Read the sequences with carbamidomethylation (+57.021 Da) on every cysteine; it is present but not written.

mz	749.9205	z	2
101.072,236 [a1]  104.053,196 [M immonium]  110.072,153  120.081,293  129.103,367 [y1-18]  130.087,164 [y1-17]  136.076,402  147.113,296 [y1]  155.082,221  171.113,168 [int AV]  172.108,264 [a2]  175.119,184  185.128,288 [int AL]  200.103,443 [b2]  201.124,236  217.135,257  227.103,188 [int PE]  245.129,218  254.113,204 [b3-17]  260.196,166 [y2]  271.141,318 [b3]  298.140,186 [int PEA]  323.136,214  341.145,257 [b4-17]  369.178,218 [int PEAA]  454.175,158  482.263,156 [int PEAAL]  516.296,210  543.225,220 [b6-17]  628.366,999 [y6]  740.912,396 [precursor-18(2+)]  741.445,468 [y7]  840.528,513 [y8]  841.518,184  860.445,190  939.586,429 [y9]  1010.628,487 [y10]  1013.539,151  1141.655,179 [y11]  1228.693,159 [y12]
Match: QAASMAVVIPEAALK
P(correct): 99%
Could also be: nothing close
Mods: none
Theoretical neutral mass: 1497.8225 Da
Matched intensity: 72%
From protein: SEC14-like protein 1 (SEC14L1, Q92503)
Precursor neutral mass: 1497.826 Da

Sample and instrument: The biological material was derived from Homo sapiens. Sample details: material: cell line; strain: IGROV1CP. Proteolysis: trypsin. Peptide fragmentation: HCD.